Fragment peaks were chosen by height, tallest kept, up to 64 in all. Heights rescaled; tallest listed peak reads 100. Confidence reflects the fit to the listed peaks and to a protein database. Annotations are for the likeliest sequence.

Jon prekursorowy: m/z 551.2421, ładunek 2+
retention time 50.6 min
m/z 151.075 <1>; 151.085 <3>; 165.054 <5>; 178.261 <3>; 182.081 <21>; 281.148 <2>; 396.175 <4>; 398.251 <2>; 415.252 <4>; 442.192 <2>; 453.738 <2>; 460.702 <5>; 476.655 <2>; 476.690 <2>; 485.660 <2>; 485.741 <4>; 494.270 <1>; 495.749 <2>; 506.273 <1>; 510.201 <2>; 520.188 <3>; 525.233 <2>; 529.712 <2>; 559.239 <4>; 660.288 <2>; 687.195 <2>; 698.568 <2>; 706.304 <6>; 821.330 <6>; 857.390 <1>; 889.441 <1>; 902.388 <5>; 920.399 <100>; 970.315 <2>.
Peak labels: 182.081 y1, 281.148 y2, 396.175 y3, 559.239 y4, 660.288 y5, 442.192 b4, 706.304 b6, 821.330 b7, 920.399 b8, 525.233 b5-H2O, 902.388 b8-H2O
Possible identities:
  SPQETYDVY (confidence 0.99)
Elemental formula: C49H68N10O19; Calculated monoisotopic mass: 1100.4662 Da; Precursor error: +3.1 ppm; Intensity explained: 74%; Backbone bonds with an ion: 5 of 8; Protein match: Versican core protein (VCAN, P13611); Position in protein: 234-242; Neutral mass: 1100.470 Da

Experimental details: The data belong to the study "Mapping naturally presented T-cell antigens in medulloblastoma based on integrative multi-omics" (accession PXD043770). In terms of species, the sample is from Homo sapiens. Conditions of this sample: material: brain tumor tissue; clinical group: medulloblastoma; extract: HLA class I immunoprecipitation (W6/32). Undigested sample; no protease applied. Tandem mass spectra were obtained on Orbitrap Fusion Lumos by means of CID fragmentation.